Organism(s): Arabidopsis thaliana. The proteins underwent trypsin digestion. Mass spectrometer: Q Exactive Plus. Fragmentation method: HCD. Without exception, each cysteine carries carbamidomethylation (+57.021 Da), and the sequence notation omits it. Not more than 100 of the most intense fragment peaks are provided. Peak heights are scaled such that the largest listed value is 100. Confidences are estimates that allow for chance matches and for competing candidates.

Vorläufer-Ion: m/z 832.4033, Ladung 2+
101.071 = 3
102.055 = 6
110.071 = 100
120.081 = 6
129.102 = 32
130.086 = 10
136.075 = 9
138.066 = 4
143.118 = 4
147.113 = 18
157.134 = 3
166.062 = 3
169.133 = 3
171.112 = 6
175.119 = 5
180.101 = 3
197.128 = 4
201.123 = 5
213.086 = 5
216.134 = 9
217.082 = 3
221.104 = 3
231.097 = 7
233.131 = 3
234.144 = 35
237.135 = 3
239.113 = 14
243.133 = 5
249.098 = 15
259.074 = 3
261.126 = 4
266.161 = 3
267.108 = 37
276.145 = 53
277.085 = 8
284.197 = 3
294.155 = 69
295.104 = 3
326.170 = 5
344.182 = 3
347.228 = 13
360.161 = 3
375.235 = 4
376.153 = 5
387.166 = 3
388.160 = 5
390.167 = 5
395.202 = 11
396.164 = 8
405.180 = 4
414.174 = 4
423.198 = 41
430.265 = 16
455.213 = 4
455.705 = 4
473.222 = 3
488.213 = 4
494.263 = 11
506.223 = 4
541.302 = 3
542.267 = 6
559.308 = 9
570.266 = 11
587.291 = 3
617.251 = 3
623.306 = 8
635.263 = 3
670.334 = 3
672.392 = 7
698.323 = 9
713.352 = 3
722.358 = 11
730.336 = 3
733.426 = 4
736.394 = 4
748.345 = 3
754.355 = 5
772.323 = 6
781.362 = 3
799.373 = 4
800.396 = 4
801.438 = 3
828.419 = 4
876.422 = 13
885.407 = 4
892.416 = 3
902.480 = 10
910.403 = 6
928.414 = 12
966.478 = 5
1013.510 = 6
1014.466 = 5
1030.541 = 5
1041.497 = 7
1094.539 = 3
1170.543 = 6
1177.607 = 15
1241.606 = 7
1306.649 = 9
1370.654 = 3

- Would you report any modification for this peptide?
  Yes, oxidation on M11.

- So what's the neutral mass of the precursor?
  The calculation (m/z − 1.00728) × 2 returns 1662.792 Da.

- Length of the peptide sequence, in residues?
  14 amino acid residues.

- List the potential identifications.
  GVHEFQTEIEM[+15.9949]LSK
Chance of being right: 0.99

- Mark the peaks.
  - Q immonium, 101.071
- E immonium, 102.055
- H immonium, 110.071
- F immonium, 120.081
- a2+, 129.102
- y1-NH3+, 130.086
- y1+, 147.113
- LS internal, 201.123
- TE-H2O internal, 213.086
- y2-H2O+, 216.134
- TE internal, 231.097
- M[+15.9949]L-CO internal, 233.131
- y2+, 234.144
- VH internal, 237.135
- HE-CO internal, 239.113
- EI internal, 243.133
- HE-H2O internal, 249.098
- EM[+15.9949]-H2O internal, 259.074
- M[+15.9949]L internal, 261.126
- a3+, 266.161
- HE internal, 267.108
- b3-H2O+, 276.145
- EM[+15.9949] internal, 277.085
- b3+, 294.155
- TEI-H2O internal, 326.170
- TEI internal, 344.182
- y3+, 347.228
- IEM[+15.9949] internal, 390.167
- a4+, 395.202
- HEF-H2O internal, 396.164
- HEF internal, 414.174
- b4+, 423.198
- y4-CH4SO+, 430.265
- b8-H2O++, 455.705
- TEIE internal, 473.222
- y4+, 494.263
- EFQT internal, 506.223
- a5+, 542.267
- y5-CH4SO+, 559.308
- b5+, 570.266
- y5+, 623.306
- a6+, 670.334
- y6-CH4SO+, 672.392
- b6+, 698.323
- y12-CH4SO++, 722.358
- y6+, 736.394
- y12++, 754.355
- b7-H2O+, 781.362
- b7+, 799.373
- y7-CH4SO+, 801.438
- y8-CH4SO+, 902.480
- b8-H2O+, 910.403
- b8+, 928.414
- y8+, 966.478
- a9+, 1013.510
- y9-CH4SO+, 1030.541
- b9+, 1041.497
- y9+, 1094.539
- b10+, 1170.543
- y10-CH4SO+, 1177.607
- y10+, 1241.606
- y11-CH4SO+, 1306.649
- y11+, 1370.654

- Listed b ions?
  b3, b4, b5, b6, b7, b8, b9 and b10.

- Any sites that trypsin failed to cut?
  Zero.